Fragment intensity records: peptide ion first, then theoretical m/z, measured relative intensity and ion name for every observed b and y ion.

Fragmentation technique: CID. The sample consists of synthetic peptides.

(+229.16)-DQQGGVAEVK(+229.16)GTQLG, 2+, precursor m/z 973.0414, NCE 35
345.197 15 b1
473.256 9 b2
601.314 14 b3
644.377 2 y11^2
658.336 7 b4
715.357 15 b5
735.919 51 b10^2
736.917 1 y13^2
764.430 16 b11^2
800.946 12 y14^2
814.426 42 b6
832.509 26 y6
878.983 100 b13^2
885.463 18 b7
931.577 24 y7
935.525 66 b14^2
1014.505 32 b8
1060.620 12 y8
1113.574 20 b9
1131.657 25 y9
1230.725 4 y10
1287.747 7 y11
1344.768 15 y12
1470.832 2 b10
1472.827 5 y13
1527.853 1 b11
1600.886 10 y14
1628.901 1 b12

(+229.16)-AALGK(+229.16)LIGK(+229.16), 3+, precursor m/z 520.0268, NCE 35
188.642 4 y1^2
301.207 25 b1
372.244 21 b2
376.276 9 y1
433.297 64 y2
450.308 59 b5^2
485.328 22 b3
506.850 100 b6^2
508.865 6 y5^2
537.376 46 y6^2
542.350 5 b4
546.381 47 y3
563.392 61 b7^2
591.902 7 b8^2
593.918 47 y7^2
629.437 50 y8^2
659.465 26 y4
899.608 2 b5
1012.692 2 b6
1073.745 1 y6

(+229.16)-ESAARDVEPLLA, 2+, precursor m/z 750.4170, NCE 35
359.213 3 b1
413.276 4 y4
430.227 13 b6^2
446.245 1 b2
479.761 3 b7^2
517.282 2 b3
542.318 1 y5
544.283 27 b8^2
571.314 1 y11^2
588.319 3 b4
592.809 17 b9^2
641.387 4 y6
649.351 68 b10^2
705.893 100 b11^2
859.447 6 b6
912.515 2 y8
958.516 3 b7
983.552 2 y9
1054.589 2 y10
1087.558 16 b8
1141.621 5 y11
1297.695 5 b10